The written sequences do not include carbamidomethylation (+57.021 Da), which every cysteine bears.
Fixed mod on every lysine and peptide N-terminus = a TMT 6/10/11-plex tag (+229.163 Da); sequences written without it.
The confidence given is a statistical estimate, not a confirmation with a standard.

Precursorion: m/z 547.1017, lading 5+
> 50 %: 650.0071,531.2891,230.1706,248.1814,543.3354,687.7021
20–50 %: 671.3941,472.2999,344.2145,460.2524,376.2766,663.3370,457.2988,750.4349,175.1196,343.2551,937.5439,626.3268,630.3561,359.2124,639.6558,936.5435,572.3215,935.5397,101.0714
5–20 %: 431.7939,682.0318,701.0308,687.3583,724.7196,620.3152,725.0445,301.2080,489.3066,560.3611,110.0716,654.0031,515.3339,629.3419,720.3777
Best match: ELAQIAGRPTEDEDDKEK
Conf.: high
PTMs: only the fixed ones; Intensity explained: 41%; Bond coverage: 9 of 17; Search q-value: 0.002; Source protein: Protein phosphatase 1G (Ppm1g, F1LNI5); Taxon: Rattus norvegicus; Residues the ladder does not order: G7-D14, K16-E17
Fragment matches:
y13+++: 650.01
tag ion: 230.17
b3: 543.34
y14+++: 687.70
b4: 671.39
b2: 472.30
y1: 376.28
y12+++: 626.33
b1: 359.21
Imm-Q: 101.07
y3++: 431.79
y4++: 489.31

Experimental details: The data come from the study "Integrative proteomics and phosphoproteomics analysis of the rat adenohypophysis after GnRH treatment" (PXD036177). The sample was obtained from Rattus norvegicus. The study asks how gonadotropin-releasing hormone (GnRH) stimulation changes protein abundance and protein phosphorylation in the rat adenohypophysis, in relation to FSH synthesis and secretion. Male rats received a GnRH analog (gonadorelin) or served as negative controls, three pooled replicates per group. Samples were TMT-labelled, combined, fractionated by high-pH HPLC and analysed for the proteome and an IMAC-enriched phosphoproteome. Experimental condition: material: adenohypophysis; multiplexed conditions: negative control and GnRH (gonadorelin) treated. The proteins underwent trypsin digestion. The fragmentation method was HCD, and the measurements were made on Q Exactive HF.